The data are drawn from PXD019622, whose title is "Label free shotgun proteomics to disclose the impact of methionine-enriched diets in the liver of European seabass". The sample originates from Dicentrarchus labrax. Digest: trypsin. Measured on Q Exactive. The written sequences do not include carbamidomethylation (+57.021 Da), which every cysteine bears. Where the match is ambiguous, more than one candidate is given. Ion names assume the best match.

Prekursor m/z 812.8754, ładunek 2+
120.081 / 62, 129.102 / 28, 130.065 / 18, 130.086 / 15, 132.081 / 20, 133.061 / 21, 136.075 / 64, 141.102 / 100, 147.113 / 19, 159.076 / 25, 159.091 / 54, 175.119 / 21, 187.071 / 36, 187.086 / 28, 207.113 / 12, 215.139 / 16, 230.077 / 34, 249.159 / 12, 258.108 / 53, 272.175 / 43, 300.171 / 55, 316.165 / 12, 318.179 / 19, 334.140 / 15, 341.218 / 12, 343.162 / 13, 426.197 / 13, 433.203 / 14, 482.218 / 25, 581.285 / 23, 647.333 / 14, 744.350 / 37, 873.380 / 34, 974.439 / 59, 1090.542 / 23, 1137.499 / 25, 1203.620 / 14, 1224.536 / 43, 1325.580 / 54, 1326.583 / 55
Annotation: 175.12 (y1 +R) | 482.22 (y3 +FC) | 581.29 (y4 +V) | 744.35 (y5 +Y) | 974.44 (y7 +TE) | 1137.50 (y8 +Y) | 1224.54 (y9 +S) | 1325.58 (y10 +T) | 300.17 (b2 +LW) | 272.18 (a2) | 120.08 (F immonium) | 136.08 (Y immonium) | 159.09 (W immonium) | 1326.58 (y10 iso1)
Candidate: LWTSYTEYVFCR, probability 0.85; alternatively IWTSYTEYVFCR, probability 0.10
The sequence fits with Ile and with Leu.
Modified residues: only the fixed ones
Formula: C76H105N17O21S
Theoretical neutral mass: 1623.7392 Da
Error: -1.8 ppm
Explained intensity: 50%
Bonds covered: 8 of 11
Stretches of unproven order: L1-W2, T6-E7, F10-C11